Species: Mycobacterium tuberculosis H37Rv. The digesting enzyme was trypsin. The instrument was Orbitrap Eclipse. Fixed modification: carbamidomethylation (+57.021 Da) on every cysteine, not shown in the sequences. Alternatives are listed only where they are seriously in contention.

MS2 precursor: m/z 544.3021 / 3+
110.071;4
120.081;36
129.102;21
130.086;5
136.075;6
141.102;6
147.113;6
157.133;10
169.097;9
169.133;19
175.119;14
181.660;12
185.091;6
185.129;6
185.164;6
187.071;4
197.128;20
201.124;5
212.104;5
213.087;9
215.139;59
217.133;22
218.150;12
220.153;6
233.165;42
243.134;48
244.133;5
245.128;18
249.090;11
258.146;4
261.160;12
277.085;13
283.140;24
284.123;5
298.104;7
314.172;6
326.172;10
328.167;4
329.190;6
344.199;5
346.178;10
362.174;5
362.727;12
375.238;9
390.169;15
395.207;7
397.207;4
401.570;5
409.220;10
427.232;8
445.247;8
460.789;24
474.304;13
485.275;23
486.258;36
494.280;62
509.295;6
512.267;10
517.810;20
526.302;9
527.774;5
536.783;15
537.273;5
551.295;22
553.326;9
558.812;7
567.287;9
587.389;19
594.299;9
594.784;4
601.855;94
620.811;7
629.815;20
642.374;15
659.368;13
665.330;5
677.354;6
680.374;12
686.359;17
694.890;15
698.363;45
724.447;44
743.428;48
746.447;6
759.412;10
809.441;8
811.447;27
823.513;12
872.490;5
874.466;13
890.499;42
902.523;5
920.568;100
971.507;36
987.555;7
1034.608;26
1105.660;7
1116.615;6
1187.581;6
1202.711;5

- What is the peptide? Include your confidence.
  IEADPANPVHLVTVR
Est. probability: 99%
Lower-ranked matches: -

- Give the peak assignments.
  920.57 [y8]; 601.86 [y11²⁺]; 215.14 [a2]; 243.13 [b2]; 724.45 [y6]; 1034.61 [y9]; 283.14 [internal PAN]; 460.79 [y8²⁺]; 517.81 [y9²⁺]; 587.39 [y5]; 694.89 [y13²⁺]; 175.12 [y1]; 474.30 [y4]; 659.37 [y12²⁺]; 362.73 [y6²⁺]; 823.51 [y7]; 759.41 [y14²⁺]; 375.24 [y3]; 553.33 [y10²⁺]; 1105.66 [y10]; 509.30 [y9-NH3²⁺]; 314.17 [b3]; 1202.71 [y11]; 284.12 [internal ADP]; 110.07 [imm H]
Looks chimeric with: VPFTVPVEAK (2+, m/z 543.81): 147.11 [y1]; 197.13 [b2]; 218.15 [y2]; 344.20 [b3]; 445.25 [b4]; 743.43 [y7]; 890.50 [y8]; 987.56 [y9]